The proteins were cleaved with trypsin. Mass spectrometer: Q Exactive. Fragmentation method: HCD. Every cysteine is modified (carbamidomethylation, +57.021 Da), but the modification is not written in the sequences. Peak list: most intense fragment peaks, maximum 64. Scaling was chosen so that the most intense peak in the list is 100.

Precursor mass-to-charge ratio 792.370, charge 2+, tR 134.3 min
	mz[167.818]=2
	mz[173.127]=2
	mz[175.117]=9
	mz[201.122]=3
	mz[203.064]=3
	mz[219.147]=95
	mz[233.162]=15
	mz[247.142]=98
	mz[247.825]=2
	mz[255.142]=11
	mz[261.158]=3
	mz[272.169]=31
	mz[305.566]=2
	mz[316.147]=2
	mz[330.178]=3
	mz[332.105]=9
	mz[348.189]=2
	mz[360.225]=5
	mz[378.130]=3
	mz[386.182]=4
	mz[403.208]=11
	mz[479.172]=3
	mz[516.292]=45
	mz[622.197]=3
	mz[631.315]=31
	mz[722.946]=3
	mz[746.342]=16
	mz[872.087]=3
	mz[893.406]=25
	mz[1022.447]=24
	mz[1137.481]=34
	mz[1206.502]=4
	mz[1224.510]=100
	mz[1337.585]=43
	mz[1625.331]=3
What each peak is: 175.117 [y1 +R] | 272.169 [y2 +P] | 403.208 [y3 +M] | 516.292 [y4 +L] | 631.315 [y5 +D] | 746.342 [y6 +D] | 893.406 [y7 +F] | 1022.447 [y8 +E] | 1137.481 [y9 +D] | 1224.510 [y10 +S] | 1337.585 [y11 +I] | 247.142 [b2 +VF] | 360.225 [b3 +I] | 255.142 [y2-NH3] | 386.182 [y3-NH3] | 1206.502 [y10-H2O] | 219.147 [a2] | 173.127 [internal-IS-CO] | 201.122 [internal-IS] | 203.064 [internal-SD] | 233.162 [internal-FI-CO] | 261.158 [internal-FI] | 316.147 [internal-ISD] | 330.178 [internal-FIS-H2O] | 332.105 [internal-SDE] | 348.189 [internal-FIS] | 479.172 [internal-SDEF]
Candidates:
1. VFISDEFDDLMPR, 99%
Modified residues: none
Calculated mass: 1582.7337 Da
Order taken from the database: V1-F2